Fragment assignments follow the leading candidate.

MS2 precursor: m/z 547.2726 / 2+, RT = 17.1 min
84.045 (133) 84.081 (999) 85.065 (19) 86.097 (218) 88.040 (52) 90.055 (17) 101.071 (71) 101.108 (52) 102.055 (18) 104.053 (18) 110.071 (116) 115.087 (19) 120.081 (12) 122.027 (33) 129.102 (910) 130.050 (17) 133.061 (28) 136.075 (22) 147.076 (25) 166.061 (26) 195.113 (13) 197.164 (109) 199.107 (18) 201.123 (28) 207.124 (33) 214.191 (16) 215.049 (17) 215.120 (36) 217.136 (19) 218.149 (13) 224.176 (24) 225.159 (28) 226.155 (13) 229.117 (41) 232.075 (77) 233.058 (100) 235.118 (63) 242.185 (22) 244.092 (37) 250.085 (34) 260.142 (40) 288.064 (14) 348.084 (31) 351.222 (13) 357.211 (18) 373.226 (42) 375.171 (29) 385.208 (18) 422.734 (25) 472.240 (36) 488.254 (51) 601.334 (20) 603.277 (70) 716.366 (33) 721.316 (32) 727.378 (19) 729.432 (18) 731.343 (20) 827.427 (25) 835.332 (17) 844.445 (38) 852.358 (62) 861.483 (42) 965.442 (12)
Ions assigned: y1+ +C 122.027, y2+ +Q 250.085, y6+ 721.316, y7+ +M 852.358, y8+ +I 965.442, b2+ +KI 242.185, b3+ +M 373.226, b6+ +KDL 729.432, b7++ +D 422.734, y2-H2O+ 232.075, y2-NH3+ 233.058, y3-NH3+ 348.084, y7-NH3+ 835.332, b2-H2O+ 224.176, b2-NH3+ 225.159, b7-NH3+ 827.427, a1+ 101.108, a2+ 214.191, imm. Q-NH3 84.045, imm. K-NH3 84.081, imm. L/I 86.097, imm. D 88.040, imm. Q 101.071, imm. M 104.053
Best candidate: KIMKDLDQC 99%
Modified residues: none | Monoisotopic mass: 1092.5308 Da | Mass error: -0.1 ppm | Matched intensity: 50% | Bond coverage: 6 of 8 | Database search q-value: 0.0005 | Protein: Protein S100-A10 (S100A10, P60903) | Position in protein: 54-62 | Organism: Homo sapiens | Precursor neutral mass: 1092.531 Da | Stretches of unproven order: K4-L6

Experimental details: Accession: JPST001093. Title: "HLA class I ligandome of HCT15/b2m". The sample is from Homo sapiens. The peptides were analyzed without enzymatic digestion. Instrument: Q Exactive.